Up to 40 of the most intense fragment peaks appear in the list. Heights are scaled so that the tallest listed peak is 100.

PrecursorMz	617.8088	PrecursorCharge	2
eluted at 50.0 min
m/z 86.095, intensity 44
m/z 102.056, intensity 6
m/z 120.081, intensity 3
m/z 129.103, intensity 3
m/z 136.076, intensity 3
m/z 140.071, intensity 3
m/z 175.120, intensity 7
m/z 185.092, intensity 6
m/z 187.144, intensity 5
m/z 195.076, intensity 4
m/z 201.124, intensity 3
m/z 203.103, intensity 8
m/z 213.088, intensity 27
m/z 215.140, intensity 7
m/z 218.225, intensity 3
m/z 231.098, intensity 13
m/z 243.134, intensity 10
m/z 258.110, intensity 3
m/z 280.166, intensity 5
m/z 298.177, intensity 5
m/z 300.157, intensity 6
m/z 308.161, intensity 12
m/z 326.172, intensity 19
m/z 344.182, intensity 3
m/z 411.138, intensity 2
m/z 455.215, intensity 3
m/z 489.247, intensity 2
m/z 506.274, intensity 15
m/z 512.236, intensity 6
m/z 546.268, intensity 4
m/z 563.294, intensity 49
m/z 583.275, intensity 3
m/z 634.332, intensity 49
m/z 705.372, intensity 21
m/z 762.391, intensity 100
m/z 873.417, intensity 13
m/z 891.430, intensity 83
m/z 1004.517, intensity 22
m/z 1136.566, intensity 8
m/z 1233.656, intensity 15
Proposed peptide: ETIEGAAGPSFR
Reliability: 99%
Calculated mass: 1233.5990 Da | Precursor mass error: +3.3 ppm | Share of listed intensity explained: 89% | Cleavages seen: 8 of 11 | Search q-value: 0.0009 | Protein: Telomere length regulation protein TEL2 homolog (TELO2, Q9Y4R8) | Residues: 105-116 | Organism: Homo sapiens | Precursor neutral mass: 1233.603 Da | Order not shown by the fragments: E1-T2, P9-F11
Peak annotations: {"y8": 762.39, "y9": 891.43, "y6": 634.33, "y5": 563.29, "immonium L/I": 86.10, "b2-H2O": 213.09, "y10": 1004.52, "y7": 705.37, "b3-H2O": 326.17, "y4": 506.27, "y9-H2O": 873.42, "b2": 231.10, "int. IE": 243.13, "a2": 203.10, "int. TI": 215.14, "y1": 175.12, "a1": 102.06, "int. PS": 185.09, "b5-H2O": 512.24, "int. IEG": 300.16, "int. TI-CO": 187.14, "y5-NH3": 546.27, "b4-H2O": 455.22, "b6-H2O": 583.28, "b3": 344.18, "immonium F": 120.08, "int. EGA": 258.11, "y4-NH3": 489.25}

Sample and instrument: Sample from Homo sapiens. Recorded for this sample: extract: MHC class I immunoprecipitated peptides. No protease was used to prepare these peptides. Instrument | orbitrap.